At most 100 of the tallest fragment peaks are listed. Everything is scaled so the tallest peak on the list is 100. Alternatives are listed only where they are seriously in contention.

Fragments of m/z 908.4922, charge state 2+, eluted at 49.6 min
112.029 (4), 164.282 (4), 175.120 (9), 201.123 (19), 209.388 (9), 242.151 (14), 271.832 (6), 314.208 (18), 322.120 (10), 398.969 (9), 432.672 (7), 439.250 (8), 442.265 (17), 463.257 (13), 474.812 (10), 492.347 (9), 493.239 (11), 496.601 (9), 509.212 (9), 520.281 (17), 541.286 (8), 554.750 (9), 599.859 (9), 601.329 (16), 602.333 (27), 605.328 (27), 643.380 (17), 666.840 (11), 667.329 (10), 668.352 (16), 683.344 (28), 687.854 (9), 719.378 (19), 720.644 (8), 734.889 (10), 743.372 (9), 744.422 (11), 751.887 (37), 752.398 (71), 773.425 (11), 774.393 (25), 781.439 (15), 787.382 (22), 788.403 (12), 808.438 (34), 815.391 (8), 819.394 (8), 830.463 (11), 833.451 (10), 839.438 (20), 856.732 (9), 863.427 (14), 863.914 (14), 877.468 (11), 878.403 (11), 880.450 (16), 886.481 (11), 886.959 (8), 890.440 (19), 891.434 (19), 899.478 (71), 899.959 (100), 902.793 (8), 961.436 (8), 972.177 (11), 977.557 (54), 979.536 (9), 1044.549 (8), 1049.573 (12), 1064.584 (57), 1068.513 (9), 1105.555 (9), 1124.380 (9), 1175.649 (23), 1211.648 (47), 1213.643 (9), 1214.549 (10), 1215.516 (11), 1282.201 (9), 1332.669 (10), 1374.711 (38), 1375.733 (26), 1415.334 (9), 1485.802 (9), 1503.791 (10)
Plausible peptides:
1. SLIQYFSPVIQDHLR, probability 0.99
Modified residues: none
Theoretical neutral mass: 1814.9679 Da
Mass error: +1.1 ppm
Share of listed intensity explained: 39%
Bonds covered: 9 of 14
Measured neutral mass: 1814.970 Da
Peak identities:
| m/z | ion |
|---|---|
| 175.120 | y1 |
| 201.123 | b2 |
| 314.208 | b3 |
| 442.265 | b4 |
| 605.328 | b5 |
| 668.352 | y5 |
| 687.854 | y11 2+ |
| 743.372 | y12-NH3 2+ |
| 751.887 | y12 2+ |
| 752.398 | b6 |
| 781.439 | y6 |
| 808.438 | y13 2+ |
| 839.438 | b7 |
| 899.478 | precursor-H2O 2+ |
| 977.557 | y8 |
| 1064.584 | y9 |
| 1211.648 | y10 |
| 1374.711 | y11 |

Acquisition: The sample: run type: standard. Ion dissociation was performed by HCD. These are synthetic peptides, not a digest.